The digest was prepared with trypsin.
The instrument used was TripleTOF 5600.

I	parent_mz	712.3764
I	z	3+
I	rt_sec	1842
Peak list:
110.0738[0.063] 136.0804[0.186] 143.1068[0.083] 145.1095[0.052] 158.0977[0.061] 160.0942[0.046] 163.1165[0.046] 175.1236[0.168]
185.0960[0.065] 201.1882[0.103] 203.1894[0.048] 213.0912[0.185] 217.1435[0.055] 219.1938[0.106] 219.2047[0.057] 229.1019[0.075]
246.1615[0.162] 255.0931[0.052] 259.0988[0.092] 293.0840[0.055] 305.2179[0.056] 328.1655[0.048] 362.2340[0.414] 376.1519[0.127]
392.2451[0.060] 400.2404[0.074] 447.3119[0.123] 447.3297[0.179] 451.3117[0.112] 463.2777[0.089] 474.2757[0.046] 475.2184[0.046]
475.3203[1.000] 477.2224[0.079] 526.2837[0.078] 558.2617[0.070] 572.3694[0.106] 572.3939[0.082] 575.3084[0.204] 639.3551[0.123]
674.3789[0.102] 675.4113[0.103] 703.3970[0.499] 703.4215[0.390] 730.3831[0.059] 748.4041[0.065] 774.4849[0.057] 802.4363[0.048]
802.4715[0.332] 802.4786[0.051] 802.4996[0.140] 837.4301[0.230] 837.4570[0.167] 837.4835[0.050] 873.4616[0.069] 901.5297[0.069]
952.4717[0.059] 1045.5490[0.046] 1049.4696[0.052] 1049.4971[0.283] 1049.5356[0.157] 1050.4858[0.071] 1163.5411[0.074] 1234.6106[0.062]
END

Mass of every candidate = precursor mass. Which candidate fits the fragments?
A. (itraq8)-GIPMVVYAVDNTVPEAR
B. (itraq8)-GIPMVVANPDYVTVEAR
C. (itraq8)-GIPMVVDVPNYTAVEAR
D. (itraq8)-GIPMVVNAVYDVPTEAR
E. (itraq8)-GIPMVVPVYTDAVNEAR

B, sequence (itraq8)-GIPMVVANPDYVTVEAR. Matching b and y ions: 6 for A, 12 for B, 7 for C, 7 for D and 6 for E.

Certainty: 99%
Peak annotations:
y4	474.2757
y5	575.3084
y6	674.3789
y7	837.4570
y8	952.4717
y9	1049.5356
y11	1234.6106
b1	362.2340
b2	475.3203
b3	572.3694
b4	703.4215
b5	802.4786
a2	447.3297
a5	774.4849
internal-PDY	376.1519
internal-PDYV	475.2184